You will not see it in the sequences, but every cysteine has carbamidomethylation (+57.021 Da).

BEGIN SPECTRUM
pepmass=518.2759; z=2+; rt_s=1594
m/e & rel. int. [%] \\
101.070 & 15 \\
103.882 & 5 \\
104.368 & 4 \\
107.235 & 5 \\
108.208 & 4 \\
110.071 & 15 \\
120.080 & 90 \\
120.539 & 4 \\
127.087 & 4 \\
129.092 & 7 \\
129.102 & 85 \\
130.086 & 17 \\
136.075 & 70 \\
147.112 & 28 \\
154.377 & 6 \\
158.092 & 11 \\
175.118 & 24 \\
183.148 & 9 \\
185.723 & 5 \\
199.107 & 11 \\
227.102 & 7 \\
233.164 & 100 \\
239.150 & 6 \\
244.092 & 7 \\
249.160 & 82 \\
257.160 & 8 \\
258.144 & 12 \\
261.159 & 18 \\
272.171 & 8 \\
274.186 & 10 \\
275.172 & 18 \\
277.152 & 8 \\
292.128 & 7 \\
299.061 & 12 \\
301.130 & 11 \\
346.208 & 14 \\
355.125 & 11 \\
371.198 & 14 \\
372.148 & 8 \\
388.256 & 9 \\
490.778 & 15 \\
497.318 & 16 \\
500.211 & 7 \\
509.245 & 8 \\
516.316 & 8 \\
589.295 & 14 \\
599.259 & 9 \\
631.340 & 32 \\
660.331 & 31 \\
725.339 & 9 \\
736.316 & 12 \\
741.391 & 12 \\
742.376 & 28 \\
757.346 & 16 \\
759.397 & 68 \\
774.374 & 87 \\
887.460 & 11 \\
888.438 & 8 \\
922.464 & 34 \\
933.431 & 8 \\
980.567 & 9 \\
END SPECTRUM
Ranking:
  LYQDQLQK 99%
PTMs: none; Chemical formula: C46H74N12O15; Precursor error: -2.3 ppm; Share of listed intensity explained: 45%; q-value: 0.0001
Interpreted peaks:
ion	m/z
y1	147.112
y2	275.172
y3	388.256
y4	516.316
y5	631.340
y6	759.397
y7	922.464
b2	277.152
y1-H2O	129.102
y1-NH3	130.086
y2-H2O	257.160
y2-NH3	258.144
y6-H2O	741.391
y6-NH3	742.376
y6-H2O^2+	371.198
a2	249.160
internal QDQ	372.148
immonium Q	101.070
immonium Y	136.075

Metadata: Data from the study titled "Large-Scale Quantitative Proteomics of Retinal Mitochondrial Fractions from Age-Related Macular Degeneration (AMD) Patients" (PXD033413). The sample was prepared from Homo sapiens. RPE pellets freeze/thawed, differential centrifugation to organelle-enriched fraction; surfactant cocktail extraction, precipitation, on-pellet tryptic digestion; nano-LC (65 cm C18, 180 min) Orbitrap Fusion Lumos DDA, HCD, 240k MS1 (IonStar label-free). Sample conditions: material: retinal pigment epithelium, organelle-enriched fraction; clinical group: early AMD (Minnesota Grading System stage 2). Proteolytic enzyme: trypsin. The measurements were made on Orbitrap Fusion Lumos.